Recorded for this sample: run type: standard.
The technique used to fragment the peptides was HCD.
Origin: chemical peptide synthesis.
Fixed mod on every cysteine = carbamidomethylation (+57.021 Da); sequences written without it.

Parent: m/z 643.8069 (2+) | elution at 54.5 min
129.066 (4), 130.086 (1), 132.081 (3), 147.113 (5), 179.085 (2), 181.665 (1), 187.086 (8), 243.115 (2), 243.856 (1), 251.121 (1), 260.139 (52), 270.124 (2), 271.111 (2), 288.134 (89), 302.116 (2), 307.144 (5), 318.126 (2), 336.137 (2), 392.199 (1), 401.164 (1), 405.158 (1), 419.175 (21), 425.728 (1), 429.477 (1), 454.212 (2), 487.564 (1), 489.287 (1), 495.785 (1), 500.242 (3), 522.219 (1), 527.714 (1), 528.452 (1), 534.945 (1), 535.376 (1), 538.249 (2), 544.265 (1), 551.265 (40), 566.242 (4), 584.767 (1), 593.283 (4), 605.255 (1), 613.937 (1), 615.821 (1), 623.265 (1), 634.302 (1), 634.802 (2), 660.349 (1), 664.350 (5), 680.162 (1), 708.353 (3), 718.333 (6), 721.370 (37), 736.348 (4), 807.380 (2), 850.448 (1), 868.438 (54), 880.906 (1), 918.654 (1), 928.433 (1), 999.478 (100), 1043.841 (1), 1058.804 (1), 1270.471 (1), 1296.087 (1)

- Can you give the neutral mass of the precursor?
  1285.599 Da, found by subtracting 1.00728 from the m/z and multiplying the difference by 2.

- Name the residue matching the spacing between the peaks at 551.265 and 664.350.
  Peak-to-peak difference 113.085; matches leucine or isoleucine (L/I), residue mass 113.084.

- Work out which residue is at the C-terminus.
  Lysine, written K.

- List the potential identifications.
  TWMFGLPFCK - 99%

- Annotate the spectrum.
  130.086 -> y1-NH3+; 147.113 -> y1+; 260.139 -> a2+; 270.124 -> b2-H2O+; 288.134 -> b2+; 307.144 -> y2+; 318.126 -> internal WM; 336.137 -> internal MFG; 401.164 -> b3-H2O+; 405.158 -> internal PFC; 419.175 -> b3+; 454.212 -> y3+; 500.242 -> y8++; 522.219 -> internal WMFG; 538.249 -> a4+; 551.265 -> y4+; 566.242 -> b4+; 584.767 -> y9-NH3++; 593.283 -> y9++; 605.255 -> b5-H2O+; 623.265 -> b5+; 634.802 -> parent-H2O++; 664.350 -> y5+; 708.353 -> a6+; 718.333 -> b6-H2O+; 721.370 -> y6+; 736.348 -> b6+; 868.438 -> y7+; 999.478 -> y8+

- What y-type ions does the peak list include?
  y1, y2, y3, y4, y5, y6, y7, y8 and y9.

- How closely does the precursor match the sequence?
  We calculate m/z 643.8067, so the error is +0.4 ppm.